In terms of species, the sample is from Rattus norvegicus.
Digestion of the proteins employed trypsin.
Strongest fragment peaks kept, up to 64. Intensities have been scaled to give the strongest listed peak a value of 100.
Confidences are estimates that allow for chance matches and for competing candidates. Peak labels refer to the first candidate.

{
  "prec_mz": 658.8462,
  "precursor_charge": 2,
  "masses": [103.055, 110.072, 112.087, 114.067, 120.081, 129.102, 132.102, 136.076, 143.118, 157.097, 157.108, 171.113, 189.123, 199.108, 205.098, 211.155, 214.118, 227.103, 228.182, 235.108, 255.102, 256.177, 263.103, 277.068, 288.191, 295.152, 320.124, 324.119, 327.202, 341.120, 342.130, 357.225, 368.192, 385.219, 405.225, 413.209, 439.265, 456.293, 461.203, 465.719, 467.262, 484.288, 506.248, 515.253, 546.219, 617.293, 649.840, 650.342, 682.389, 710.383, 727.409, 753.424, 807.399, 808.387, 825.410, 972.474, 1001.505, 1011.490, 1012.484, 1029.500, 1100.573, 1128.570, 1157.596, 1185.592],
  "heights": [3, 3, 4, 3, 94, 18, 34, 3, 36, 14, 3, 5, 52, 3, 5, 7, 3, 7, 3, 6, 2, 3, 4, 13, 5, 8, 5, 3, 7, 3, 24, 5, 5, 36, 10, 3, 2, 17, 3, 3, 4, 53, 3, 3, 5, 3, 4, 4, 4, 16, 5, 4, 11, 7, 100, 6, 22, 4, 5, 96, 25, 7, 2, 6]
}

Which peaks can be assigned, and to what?
132.102 y1; 189.123 y2; 288.191 y3; 256.177 b2; 385.219 b3; 484.288 b4; 710.383 b6; 825.410 b7; 413.209 b7++; 972.474 b8; 1029.500 b9; 515.253 b9++; 1128.570 b10; 1185.592 b11; 171.113 y2-H2O; 327.202 y4-H2O; 368.192 b3-NH3; 467.262 b4-NH3; 807.399 b7-H2O; 808.387 b7-NH3; 1011.490 b9-H2O; 506.248 b9-H2O++; 228.182 a2; 357.225 a3; 456.293 a4; 682.389 a6; 1001.505 a9; 1100.573 a10; 1157.596 a11; 649.840 prec-H2O++; 129.102 internal-GV-CO; 157.097 internal-GV; 199.108 internal-PE-CO; 205.098 internal-FG; 214.118 internal-GVG; 227.103 internal-PE; 235.108 internal-DF-CO; 263.103 internal-DF; 320.124 internal-DFG; 324.119 internal-PED-H2O; 342.130 internal-PED; 546.219 internal-PEDFG; 112.087 R-NH3 immonium; 120.081 F immonium; 650.342 prec-H2O++ isotope

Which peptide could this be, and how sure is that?
RVEVPEDFGVGL
Match probability: 99%
Other candidates: none in contention

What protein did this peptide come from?
Cadherin-1 (Cdh1, Q9R0T4), residues 496 to 507.

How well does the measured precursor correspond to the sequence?
The calculated m/z is 658.8459, so the error is +0.5 ppm.